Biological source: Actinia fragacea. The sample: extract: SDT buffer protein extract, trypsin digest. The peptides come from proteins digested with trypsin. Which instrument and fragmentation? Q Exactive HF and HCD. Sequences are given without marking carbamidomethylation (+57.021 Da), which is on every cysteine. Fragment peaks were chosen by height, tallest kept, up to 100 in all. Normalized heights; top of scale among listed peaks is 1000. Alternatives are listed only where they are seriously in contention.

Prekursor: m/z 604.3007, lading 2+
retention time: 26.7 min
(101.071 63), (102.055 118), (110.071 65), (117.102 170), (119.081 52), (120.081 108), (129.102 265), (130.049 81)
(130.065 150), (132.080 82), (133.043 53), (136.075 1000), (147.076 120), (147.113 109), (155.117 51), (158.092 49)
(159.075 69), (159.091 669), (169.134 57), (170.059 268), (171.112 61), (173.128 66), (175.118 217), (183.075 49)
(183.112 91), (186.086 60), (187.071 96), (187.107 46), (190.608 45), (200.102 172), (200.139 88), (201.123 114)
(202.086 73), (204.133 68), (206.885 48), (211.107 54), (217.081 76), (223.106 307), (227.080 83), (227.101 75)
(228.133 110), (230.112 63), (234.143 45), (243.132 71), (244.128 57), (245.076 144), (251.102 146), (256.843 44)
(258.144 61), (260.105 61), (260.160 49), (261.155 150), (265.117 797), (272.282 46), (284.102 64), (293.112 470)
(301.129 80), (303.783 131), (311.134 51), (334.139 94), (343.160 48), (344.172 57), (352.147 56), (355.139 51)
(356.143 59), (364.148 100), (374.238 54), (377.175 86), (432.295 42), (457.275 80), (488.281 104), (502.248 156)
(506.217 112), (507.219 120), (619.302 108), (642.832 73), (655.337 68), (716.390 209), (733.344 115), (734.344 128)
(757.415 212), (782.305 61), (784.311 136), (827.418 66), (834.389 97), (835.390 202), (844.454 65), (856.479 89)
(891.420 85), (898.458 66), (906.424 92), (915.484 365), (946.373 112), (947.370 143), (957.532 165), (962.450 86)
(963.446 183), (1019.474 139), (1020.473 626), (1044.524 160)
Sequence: YEAQIDNLNK 99%
Elemental formula: C52H82N14O19 | Calculated mass: 1206.5881 Da | Precursor mass error: -1.0 ppm | Share of listed intensity explained: 32% | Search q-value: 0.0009
Labelled peaks: 101.071 [imm. Q], 102.055 [imm. E], 129.102 [y_1-18], 136.075 [imm. Y], 147.113 [y_1], 244.128 [y_2-17], 261.155 [y_2], 265.117 [a_2], 293.112 [b_2], 343.160 [IDN internal], 364.148 [b_3], 374.238 [y_3], 488.281 [y_4], 716.390 [y_6], 827.418 [y_7-17], 844.454 [y_7], 898.458 [y_8-17], 915.484 [y_8], 1044.524 [y_9]